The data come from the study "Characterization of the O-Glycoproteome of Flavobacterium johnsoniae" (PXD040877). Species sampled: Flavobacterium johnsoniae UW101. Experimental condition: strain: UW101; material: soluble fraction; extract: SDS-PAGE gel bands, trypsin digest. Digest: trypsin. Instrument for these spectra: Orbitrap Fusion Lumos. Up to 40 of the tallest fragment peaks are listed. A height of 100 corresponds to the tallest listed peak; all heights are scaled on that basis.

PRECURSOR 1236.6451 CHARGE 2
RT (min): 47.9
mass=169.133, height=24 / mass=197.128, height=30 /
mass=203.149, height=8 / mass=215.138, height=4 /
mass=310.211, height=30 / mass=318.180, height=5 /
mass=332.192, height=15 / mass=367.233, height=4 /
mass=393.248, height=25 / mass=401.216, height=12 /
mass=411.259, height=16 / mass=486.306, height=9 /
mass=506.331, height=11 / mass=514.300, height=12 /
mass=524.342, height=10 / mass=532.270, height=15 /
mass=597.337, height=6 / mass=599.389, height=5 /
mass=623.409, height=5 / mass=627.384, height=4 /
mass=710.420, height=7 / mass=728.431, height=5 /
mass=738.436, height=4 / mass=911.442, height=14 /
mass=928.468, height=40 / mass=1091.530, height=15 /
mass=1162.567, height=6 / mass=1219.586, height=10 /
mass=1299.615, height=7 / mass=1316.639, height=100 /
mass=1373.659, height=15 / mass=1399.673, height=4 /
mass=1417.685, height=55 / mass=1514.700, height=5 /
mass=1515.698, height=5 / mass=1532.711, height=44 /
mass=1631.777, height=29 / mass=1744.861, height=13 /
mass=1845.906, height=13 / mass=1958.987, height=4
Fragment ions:
203.149 y(1)
332.192 y(2)
532.270 y(4)
928.468 y(8)
1091.530 y(9)
1162.567 y(10)
1219.586 y(11)
1316.639 y(12)
1417.685 y(13)
1532.711 y(14)
1631.777 y(15)
1744.861 y(16)
1845.906 y(17)
1958.987 y(18)
318.180 b(3)
514.300 b(5)
627.384 b(6)
728.431 b(7)
911.442 y(8)-NH3
1299.615 y(12)-NH3
1399.673 y(13)-H2O
1514.700 y(14)-H2O
1515.698 y(14)-NH3
710.420 b(7)-H2O
486.306 a(5)
599.389 a(6)
169.133 PV-CO internal
197.128 PV internal
215.138 LT internal
310.211 IPV internal
367.233 GIPV internal
411.259 PVLT internal
524.342 PVLTL internal
623.409 PVLTLV internal
Proposed sequence: FGIPVLTLVDTPGAYPGLEAEER[Dimethyl], 90%
Modified residues: dimethylation on R23 | Monoisotopic mass: 2471.2948 Da | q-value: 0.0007 | Protein's organism: Flavobacterium johnsoniae | Observed mass: 2471.276 Da